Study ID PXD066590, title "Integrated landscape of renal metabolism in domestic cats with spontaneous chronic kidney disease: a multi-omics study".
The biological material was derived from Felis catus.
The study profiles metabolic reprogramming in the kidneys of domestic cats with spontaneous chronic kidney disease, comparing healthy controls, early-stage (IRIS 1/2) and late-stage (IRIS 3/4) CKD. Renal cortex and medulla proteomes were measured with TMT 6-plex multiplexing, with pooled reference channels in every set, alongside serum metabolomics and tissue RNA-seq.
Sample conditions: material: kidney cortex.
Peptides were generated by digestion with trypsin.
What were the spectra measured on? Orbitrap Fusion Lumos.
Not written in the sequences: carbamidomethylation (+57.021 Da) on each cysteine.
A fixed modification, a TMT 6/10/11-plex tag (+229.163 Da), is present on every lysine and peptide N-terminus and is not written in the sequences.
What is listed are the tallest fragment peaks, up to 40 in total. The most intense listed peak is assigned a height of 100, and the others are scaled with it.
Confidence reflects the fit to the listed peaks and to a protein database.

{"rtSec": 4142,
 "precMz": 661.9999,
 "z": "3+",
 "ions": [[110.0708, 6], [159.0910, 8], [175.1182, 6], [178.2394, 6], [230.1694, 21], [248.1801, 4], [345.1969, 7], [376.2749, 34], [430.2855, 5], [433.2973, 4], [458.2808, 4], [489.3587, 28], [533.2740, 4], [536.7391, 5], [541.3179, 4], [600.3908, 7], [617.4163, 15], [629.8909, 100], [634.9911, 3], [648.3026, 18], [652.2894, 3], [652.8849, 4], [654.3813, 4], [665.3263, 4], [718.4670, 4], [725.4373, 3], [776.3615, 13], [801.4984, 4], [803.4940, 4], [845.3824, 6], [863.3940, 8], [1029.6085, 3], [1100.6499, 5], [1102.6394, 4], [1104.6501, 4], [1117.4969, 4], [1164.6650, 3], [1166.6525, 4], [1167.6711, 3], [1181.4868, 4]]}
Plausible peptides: {"SSEDQSM[+15.9949]GNWQIK": "firm"}
Modified residues: oxidation on M7 | Elemental formula: C78[13C]8H136N20[15N]2O29S | Theoretical neutral mass: 1982.9773 Da | Explained intensity: 46% | Bonds covered: 8 of 12 | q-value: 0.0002 | Source protein: Lamin A/C (LMNA, A0ABI7X951) | Protein's organism: Felis catus | Neutral mass: 1982.978 Da | Residues the ladder does not order: S1-E3, M7-N9
Ion assignments:
376.2749 → y1
489.3587 → y2
230.1694 → intact tag
648.3026 → b4
617.4163 → y3
776.3615 → b5
159.0910 → imm W
863.3940 → b6
600.3908 → y3-NH3
845.3824 → b6-H2O
1181.4868 → b9
1117.4969 → b9-CH4SO
803.4940 → y4
533.2740 → b3